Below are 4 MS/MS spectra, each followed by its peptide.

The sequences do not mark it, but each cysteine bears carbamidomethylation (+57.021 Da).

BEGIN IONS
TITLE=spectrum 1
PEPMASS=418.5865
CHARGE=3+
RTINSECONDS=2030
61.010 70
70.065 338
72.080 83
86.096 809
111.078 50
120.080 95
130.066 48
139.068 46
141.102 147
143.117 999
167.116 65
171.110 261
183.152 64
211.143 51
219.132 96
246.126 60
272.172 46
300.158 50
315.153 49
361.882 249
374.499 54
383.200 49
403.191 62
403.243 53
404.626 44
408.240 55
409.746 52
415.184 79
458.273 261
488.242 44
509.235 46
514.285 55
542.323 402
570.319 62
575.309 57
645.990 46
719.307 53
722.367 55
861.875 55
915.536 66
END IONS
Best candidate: GLPAPIEKTISK
Assignment confidence: very likely, 90%
Competing matches: none
Calculated mass: 1252.7391 Da
Matched intensity: 65%
From protein: Immunoglobulin heavy constant gamma 2 (IGHG2, P01859)
Taxon: Homo sapiens
Matched peaks: y7 2+ (409.746); y8 (915.536); y8 2+ (458.273); y10 2+ (542.323); y10 3+ (361.882); b2 (171.110); a2 (143.117); Imm-P (70.065); Imm-L/I (86.096)

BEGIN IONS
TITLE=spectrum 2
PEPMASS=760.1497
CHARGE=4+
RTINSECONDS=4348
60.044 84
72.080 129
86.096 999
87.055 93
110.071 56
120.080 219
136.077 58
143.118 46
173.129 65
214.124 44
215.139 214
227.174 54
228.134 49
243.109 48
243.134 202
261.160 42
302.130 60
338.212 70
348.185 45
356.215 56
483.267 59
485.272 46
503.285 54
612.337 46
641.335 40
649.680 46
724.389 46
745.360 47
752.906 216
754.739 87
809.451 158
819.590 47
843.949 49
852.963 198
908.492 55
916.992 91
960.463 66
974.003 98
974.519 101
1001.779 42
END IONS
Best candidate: EILFSVDSSINQSIGGVILFHETLYQK
Assignment confidence: very likely, 90%
Competing matches: none
Calculated mass: 3036.5808 Da
Matched intensity: 84%
From protein: Fructose-bisphosphate aldolase B (ALDOB, P05062)
Taxon: Homo sapiens
Matched peaks: y12 2+ (724.389); y12 3+ (483.267); y13 2+ (752.906); y14 2+ (809.451); y15 2+ (852.963); y16 2+ (916.992); y17 2+ (974.003); y17 3+ (649.680); b2 (243.134); b3 (356.215); b4 (503.285); y15-H2O 2+ (843.949); y16-NH3 2+ (908.492); b4-H2O (485.272); b9-H2O (960.463); a2 (215.139); int(IL) (227.174); int(IN) (228.134); int(NQ) (243.109); int(LF) (261.160); int(SVD) (302.130); Imm-S (60.044); Imm-V (72.080); Imm-L/I (86.096); Imm-N (87.055); Imm-H (110.071); Imm-F (120.080); Imm-Y (136.077)

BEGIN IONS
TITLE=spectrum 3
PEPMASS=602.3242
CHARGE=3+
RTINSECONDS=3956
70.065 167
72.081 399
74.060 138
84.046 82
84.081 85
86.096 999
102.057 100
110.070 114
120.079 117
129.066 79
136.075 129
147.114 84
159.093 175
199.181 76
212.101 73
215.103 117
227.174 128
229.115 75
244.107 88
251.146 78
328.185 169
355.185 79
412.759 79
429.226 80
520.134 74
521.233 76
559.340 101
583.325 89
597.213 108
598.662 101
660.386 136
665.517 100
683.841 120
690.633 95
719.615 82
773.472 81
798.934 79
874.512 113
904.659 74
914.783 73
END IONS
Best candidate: VDIISWGCTITALEVK
Assignment confidence: very likely, 90%
Competing matches: none
Calculated mass: 1803.9441 Da
Matched intensity: 57%
From protein: Galactose mutarotase (GALM, Q96C23)
Taxon: Homo sapiens
Matched peaks: y1 (147.114); y1 2+ (74.060); y5 (559.340); y6 (660.386); y7 (773.472); y8 (874.512); b2 (215.103); b3 (328.185); int(II-CO) (199.181); int(II) (227.174); int(DI) (229.115); int(WG) (244.107); Imm-V (72.081); Imm-K-NH3 (84.081); Imm-L/I (86.096); Imm-W (159.093)

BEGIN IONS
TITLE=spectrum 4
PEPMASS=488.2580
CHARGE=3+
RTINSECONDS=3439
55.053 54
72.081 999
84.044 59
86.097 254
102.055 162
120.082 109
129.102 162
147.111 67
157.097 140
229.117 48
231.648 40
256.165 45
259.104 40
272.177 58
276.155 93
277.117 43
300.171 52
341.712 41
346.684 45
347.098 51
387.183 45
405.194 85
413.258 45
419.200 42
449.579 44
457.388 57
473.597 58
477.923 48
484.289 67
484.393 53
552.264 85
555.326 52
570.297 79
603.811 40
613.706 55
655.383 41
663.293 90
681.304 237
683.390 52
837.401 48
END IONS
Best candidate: WLLAAAGVEFEEK
Assignment confidence: near certain, 99%
Competing matches: none
Calculated mass: 1461.7504 Da
Matched intensity: 82%
Matched peaks: y1 (147.111); y2 (276.155); y3 (405.194); y4 (552.264); y5 (681.304); y7 (837.401); y7 2+ (419.200); b2 (300.171); b3 (413.258); b4 (484.289); b5 (555.326); b7 (683.390); y1-H2O (129.102); y3-H2O (387.183); y5-H2O (663.293); a2 (272.177); int(GV) (157.097); int(VE) (229.117); int(LAA) (256.165); int(EF-H2O) (259.104); int(EF) (277.117); Imm-V (72.081); Imm-E-H2O (84.044); Imm-L/I (86.097); Imm-E (102.055); Imm-F (120.082)

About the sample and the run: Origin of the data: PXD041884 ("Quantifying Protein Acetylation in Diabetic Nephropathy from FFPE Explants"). Sample source (organism): Homo sapiens. The protein sample was treated with trypsin for digestion. Fragmentation: CID; instrument: 6550 iFunnel Q-TOF LC/MS.